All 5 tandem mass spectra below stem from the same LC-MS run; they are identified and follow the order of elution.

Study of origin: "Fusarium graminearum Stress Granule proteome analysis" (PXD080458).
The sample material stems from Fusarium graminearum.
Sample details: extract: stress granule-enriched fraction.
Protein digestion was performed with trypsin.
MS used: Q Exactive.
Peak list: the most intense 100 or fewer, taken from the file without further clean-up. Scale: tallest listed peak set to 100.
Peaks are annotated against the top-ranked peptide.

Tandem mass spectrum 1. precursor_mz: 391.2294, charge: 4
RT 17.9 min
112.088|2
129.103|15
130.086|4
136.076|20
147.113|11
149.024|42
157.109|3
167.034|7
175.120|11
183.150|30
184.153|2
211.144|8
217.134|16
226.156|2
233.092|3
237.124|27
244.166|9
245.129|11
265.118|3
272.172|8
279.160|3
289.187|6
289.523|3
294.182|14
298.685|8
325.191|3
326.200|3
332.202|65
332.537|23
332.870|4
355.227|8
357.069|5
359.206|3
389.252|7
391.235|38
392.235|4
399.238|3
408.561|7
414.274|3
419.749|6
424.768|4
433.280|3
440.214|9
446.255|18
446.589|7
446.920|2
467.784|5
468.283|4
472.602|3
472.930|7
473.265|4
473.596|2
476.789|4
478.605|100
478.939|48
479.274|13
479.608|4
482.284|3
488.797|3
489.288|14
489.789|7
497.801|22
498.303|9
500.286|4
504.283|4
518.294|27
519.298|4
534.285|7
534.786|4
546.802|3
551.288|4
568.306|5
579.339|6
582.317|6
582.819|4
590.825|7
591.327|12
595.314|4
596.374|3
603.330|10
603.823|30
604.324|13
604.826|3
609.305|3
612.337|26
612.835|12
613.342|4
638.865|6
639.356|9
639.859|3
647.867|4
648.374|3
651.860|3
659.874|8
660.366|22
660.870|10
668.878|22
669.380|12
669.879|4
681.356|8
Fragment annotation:
- 175.120: y(1) +R
- 272.172: y(2) +P
- 298.685: y(5)²⁺ +PAR
- 355.227: y(6)²⁺ +L
- 433.280: y(7)²⁺ +R
- 289.187: y(7)³⁺
- 497.801: y(8)²⁺ +E
- 332.202: y(8)³⁺
- 612.337: y(10)²⁺ +ND
- 408.561: y(10)³⁺
- 668.878: y(11)²⁺ +I
- 446.255: y(11)³⁺
- 478.605: y(12)³⁺ +P
- 359.206: y(12)⁴⁺
- 226.156: b(2) +KP
- 568.306: b(5) +IND
- 157.109: y(1)-H2O
- 482.284: y(4)-NH3
- 579.339: y(5)-NH3
- 424.768: y(7)-NH3²⁺
- 488.797: y(8)-H2O²⁺
- 489.288: y(8)-NH3²⁺
- 546.802: y(9)-NH3²⁺
- 603.330: y(10)-H2O²⁺
- 603.823: y(10)-NH3²⁺
- 659.874: y(11)-H2O²⁺
- 660.366: y(11)-NH3²⁺
- 551.288: b(5)-NH3
- 183.150: int(PI-CO)
- 211.144: int(PI)
- 325.191: int(PIN)
- 399.238: int(ERL)
- 440.214: int(PIND)
- 112.088: imm. R-NH3
- 184.153: int(PI-CO) M+1
- 289.523: y(7)³⁺ M+1
- 332.537: y(8)³⁺ M+1
- 332.870: y(8)³⁺ M+2
- 446.589: y(11)³⁺ M+1
- 446.920: y(11)³⁺ M+2
- 478.939: y(12)³⁺ M+1
- 479.274: y(12)³⁺ M+2
- 479.608: y(12)³⁺ M+3
- 489.789: y(8)-NH3²⁺ M+1
- 498.303: y(8)²⁺ M+1
- 604.324: y(10)-NH3²⁺ M+1
- 604.826: y(10)-NH3²⁺ M+2
- 612.835: y(10)²⁺ M+1
- 613.342: y(10)²⁺ M+2
- 660.870: y(11)-NH3²⁺ M+1
- 669.380: y(11)²⁺ M+1
- 669.879: y(11)²⁺ M+2
Possible sequences:
1) KPINDERLPARPR (prob. 99%)

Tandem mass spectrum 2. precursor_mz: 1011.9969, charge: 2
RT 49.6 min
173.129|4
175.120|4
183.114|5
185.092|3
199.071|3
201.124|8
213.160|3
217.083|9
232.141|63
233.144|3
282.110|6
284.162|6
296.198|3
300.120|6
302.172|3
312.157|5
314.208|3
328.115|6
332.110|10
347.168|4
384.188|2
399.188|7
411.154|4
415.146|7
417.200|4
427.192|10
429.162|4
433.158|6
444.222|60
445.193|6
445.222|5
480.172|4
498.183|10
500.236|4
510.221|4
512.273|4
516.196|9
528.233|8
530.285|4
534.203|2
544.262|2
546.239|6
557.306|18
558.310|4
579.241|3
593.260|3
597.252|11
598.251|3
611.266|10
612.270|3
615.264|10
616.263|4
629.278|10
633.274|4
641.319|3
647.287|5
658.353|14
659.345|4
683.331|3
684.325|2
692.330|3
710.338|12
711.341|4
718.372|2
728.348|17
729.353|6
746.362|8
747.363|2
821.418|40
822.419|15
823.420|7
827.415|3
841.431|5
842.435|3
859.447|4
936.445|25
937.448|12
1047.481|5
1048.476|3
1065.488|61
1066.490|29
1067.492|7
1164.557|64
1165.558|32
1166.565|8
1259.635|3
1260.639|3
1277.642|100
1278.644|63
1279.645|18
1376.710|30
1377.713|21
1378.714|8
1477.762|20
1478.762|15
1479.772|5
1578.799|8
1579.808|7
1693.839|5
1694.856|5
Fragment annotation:
- 175.120: y(1) +R
- 232.141: y(2) +G
- 347.168: y(3) +D
- 444.222: y(4) +P
- 557.306: y(5) +L
- 658.353: y(6) +T
- 821.418: y(7) +Y
- 936.445: y(8) +D
- 1065.488: y(9) +E
- 1164.557: y(10) +V
- 1277.642: y(11) +L
- 1376.710: y(12) +V
- 1477.762: y(13) +T
- 1578.799: y(14) +T
- 1693.839: y(15) +D
- 201.124: b(2) +LS
- 445.193: b(4) +ED
- 546.239: b(5) +T
- 647.287: b(6) +T
- 746.362: b(7) +V
- 859.447: b(8) +L
- 427.192: y(4)-NH3
- 1047.481: y(9)-H2O
- 1259.635: y(11)-H2O
- 183.114: b(2)-H2O
- 312.157: b(3)-H2O
- 528.233: b(5)-H2O
- 629.278: b(6)-H2O
- 728.348: b(7)-H2O
- 841.431: b(8)-H2O
- 173.129: a(2)
- 302.172: a(3)
- 417.200: a(4)
- 199.071: int(SE-H2O)
- 213.160: int(VL)
- 217.083: int(SE)
- 296.198: int(TVL-H2O)
- 314.208: int(TVL)
- 332.110: int(SED)
- 433.158: int(SEDT)
- 233.144: y(2) M+1
- 445.222: y(4) M+1
- 558.310: y(5) M+1
- 729.353: b(7)-H2O M+1
- 747.363: b(7) M+1
- 822.419: y(7) M+1
- 823.420: y(7) M+2
- 842.435: b(8)-H2O M+1
- 937.448: y(8) M+1
- 1048.476: y(9)-H2O M+1
- 1066.490: y(9) M+1
- 1067.492: y(9) M+2
- 1165.558: y(10) M+1
- 1166.565: y(10) M+2
- 1260.639: y(11)-H2O M+1
- 1278.644: y(11) M+1
- 1279.645: y(11) M+2
- 1377.713: y(12) M+1
- 1378.714: y(12) M+2
- 1478.762: y(13) M+1
- 1479.772: y(13) M+2
- 1579.808: y(14) M+1
- 1694.856: y(15) M+1
Possible sequences:
1) LSEDTTVLVEDYTLPDGR (prob. 99%)

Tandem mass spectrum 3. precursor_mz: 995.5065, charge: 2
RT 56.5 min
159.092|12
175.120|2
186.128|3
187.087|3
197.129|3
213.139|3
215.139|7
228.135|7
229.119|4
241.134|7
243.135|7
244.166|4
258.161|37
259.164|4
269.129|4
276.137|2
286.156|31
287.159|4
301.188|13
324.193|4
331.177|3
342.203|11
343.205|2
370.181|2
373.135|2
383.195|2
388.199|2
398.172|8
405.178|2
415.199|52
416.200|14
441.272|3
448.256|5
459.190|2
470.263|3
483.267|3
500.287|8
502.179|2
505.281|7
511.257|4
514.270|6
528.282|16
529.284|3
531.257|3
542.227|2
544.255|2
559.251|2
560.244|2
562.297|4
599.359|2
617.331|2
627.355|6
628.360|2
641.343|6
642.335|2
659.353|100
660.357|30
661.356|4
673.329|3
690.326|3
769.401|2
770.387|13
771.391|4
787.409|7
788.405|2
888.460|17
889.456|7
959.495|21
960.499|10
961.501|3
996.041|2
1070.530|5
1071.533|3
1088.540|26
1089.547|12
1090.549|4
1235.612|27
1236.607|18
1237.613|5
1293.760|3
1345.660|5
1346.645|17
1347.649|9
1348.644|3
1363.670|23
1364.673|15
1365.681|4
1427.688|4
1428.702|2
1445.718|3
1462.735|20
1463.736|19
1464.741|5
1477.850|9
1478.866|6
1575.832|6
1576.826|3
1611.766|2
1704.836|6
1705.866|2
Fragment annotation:
- 244.166: y(2) +PK
- 301.188: y(3) +G
- 448.256: y(4) +F
- 505.281: y(5) +G
- 562.297: y(6) +G
- 659.353: y(7) +P
- 787.409: y(8) +Q
- 888.460: y(9) +T
- 959.495: y(10) +A
- 1088.540: y(11) +E
- 1235.612: y(12) +F
- 1363.670: y(13) +Q
- 1462.735: y(14) +V
- 1575.832: y(15) +I
- 286.156: b(2) +WV
- 415.199: b(3) +E
- 528.282: b(4) +I
- 627.355: b(5) +V
- 770.387: y(8)-NH3
- 1070.530: y(11)-H2O
- 1345.660: y(13)-H2O
- 1346.645: y(13)-NH3
- 673.329: y(13)-H2O²⁺
- 1445.718: y(14)-NH3
- 258.161: a(2)
- 500.287: a(4)
- 599.359: a(5)
- 215.139: int(EI-CO)
- 228.135: int(VQ)
- 229.119: int(VE)
- 243.135: int(EI)
- 276.137: int(QF)
- 324.193: int(VEI-H2O)
- 342.203: int(VEI)
- 405.178: int(QFE)
- 441.272: int(VEIV)
- 470.263: int(EIVQ)
- 159.092: imm. W
- 259.164: a(2) M+1
- 287.159: b(2) M+1
- 343.205: int(VEI) M+1
- 416.200: b(3) M+1
- 529.284: b(4) M+1
- 628.360: b(5) M+1
- 660.357: y(7) M+1
- 661.356: y(7) M+2
- 771.391: y(8)-NH3 M+1
- 788.405: y(8) M+1
- 889.456: y(9) M+1
- 960.499: y(10) M+1
- 961.501: y(10) M+2
- 1071.533: y(11)-H2O M+1
- 1089.547: y(11) M+1
- 1090.549: y(11) M+2
- 1236.607: y(12) M+1
- 1237.613: y(12) M+2
- 1347.649: y(13)-NH3 M+1
- 1348.644: y(13)-NH3 M+2
- 1364.673: y(13) M+1
- 1365.681: y(13) M+2
- 1463.736: y(14) M+1
- 1464.741: y(14) M+2
- 1576.826: y(15) M+1
Possible sequences:
1) WVEIVQFEATQPGGFGPK (prob. 99%)

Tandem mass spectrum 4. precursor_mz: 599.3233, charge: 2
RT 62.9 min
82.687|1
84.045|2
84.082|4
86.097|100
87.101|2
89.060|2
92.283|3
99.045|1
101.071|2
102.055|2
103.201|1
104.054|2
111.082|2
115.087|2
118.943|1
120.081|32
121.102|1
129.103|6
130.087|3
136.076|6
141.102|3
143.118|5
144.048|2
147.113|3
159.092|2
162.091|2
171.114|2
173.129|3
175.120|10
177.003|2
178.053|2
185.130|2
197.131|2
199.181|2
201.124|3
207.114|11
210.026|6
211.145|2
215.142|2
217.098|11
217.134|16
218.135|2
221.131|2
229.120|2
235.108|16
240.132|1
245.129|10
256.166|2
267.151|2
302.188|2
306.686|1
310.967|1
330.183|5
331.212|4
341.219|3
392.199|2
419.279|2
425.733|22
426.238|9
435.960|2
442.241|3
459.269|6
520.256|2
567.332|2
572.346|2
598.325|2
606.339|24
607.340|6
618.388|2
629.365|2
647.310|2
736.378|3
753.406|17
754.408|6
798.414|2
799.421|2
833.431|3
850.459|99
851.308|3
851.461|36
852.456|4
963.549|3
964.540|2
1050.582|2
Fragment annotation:
- 175.120: y(1) +R
- 331.212: y(3) +GV
- 459.269: y(4) +Q
- 606.339: y(5) +F
- 753.406: y(6) +F
- 850.459: y(7) +P
- 425.733: y(7)²⁺
- 963.549: y(8) +I
- 1050.582: y(9) +S
- 235.108: b(2) +FS
- 442.241: y(4)-NH3
- 736.378: y(6)-NH3
- 833.431: y(7)-NH3
- 217.098: b(2)-H2O
- 330.183: b(3)-H2O
- 207.114: a(2)
- 173.129: int(SI-CO)
- 201.124: int(SI)
- 211.145: int(IP)
- 217.134: int(PF-CO)
- 245.129: int(PF)
- 392.199: int(PFF)
- 520.256: int(PFFQ)
- 84.045: imm. Q-NH3
- 86.097: imm. L/I
- 101.071: imm. Q
- 120.081: imm. F
- 87.101: imm. L/I M+1
- 218.135: int(PF-CO) M+1
- 426.238: y(7)²⁺ M+1
- 607.340: y(5) M+1
- 754.408: y(6) M+1
- 851.461: y(7) M+1
Possible sequences:
1) FSIPFFQGVR (prob. 99%)

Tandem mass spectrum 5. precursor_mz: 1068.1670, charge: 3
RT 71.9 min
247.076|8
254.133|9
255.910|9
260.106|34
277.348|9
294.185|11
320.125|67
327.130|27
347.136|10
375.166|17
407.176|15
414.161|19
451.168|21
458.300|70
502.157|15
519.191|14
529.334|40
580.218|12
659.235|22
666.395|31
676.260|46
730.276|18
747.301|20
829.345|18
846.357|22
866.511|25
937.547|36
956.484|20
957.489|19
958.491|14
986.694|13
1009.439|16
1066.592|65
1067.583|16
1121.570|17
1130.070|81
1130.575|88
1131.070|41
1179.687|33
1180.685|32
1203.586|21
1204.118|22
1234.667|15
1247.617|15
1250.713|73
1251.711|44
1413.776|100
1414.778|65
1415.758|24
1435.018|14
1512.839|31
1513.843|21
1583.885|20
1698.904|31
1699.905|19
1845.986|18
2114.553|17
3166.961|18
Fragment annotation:
- 458.300: y(4)
- 529.334: y(5) +A
- 666.395: y(6) +H
- 866.511: y(8) +TV
- 937.547: y(9) +A
- 1179.687: y(11) +IE
- 1250.713: y(12) +A
- 1413.776: y(13) +Y
- 1512.839: y(14) +V
- 1583.885: y(15) +A
- 1698.904: y(16) +D
- 1845.986: y(17) +F
- 1130.070: y(21)²⁺
- 320.125: b(3) +GDF
- 451.168: b(4) +M
- 1121.570: y(21)-NH3²⁺
- 260.106: int(MQ)
- 327.130: int(PDN)
- 407.176: int(FMQ)
- 414.161: int(PDNS)
- 676.260: int(PDNSFD)
- 1130.575: y(21)²⁺ M+1
- 1131.070: y(21)²⁺ M+2
- 1180.685: y(11) M+1
- 1251.711: y(12) M+1
- 1414.778: y(13) M+1
- 1513.843: y(14) M+1
- 1699.905: y(16) M+1
Possible sequences:
1) GDFMQMSFPDNSFDAVYAIEATVHAPTLK (prob. 99%)